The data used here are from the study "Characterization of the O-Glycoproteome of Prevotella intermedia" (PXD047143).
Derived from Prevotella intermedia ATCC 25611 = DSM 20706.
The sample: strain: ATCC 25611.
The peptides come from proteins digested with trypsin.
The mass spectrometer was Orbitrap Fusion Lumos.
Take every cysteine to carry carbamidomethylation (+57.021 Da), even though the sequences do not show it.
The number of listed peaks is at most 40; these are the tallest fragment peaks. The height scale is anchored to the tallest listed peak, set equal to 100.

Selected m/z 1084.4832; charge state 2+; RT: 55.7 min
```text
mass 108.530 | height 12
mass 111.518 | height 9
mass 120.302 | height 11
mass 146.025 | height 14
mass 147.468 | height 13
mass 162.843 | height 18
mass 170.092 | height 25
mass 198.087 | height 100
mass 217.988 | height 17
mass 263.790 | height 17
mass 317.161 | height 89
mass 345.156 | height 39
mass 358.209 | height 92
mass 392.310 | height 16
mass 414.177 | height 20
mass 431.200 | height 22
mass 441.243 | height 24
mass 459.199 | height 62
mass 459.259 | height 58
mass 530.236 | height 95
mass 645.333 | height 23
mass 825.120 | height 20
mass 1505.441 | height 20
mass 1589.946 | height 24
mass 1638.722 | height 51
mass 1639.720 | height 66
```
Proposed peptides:
1. [Delta:H(2)C(2)]-NGFNAPSELFCMEWTPNK [40%]
2. another sequence or form [60%]
Annotation: [(170.092, "a2"), (198.087, "b2"), (317.161, "a3"), (345.156, "b3"), (358.209, "y3"), (441.243, "y4-H2O"), (459.199, "b4"), (459.259, "y4"), (530.236, "b5"), (645.333, "y5"), (1638.722, "y13"), (1639.720, "y13 isotope")]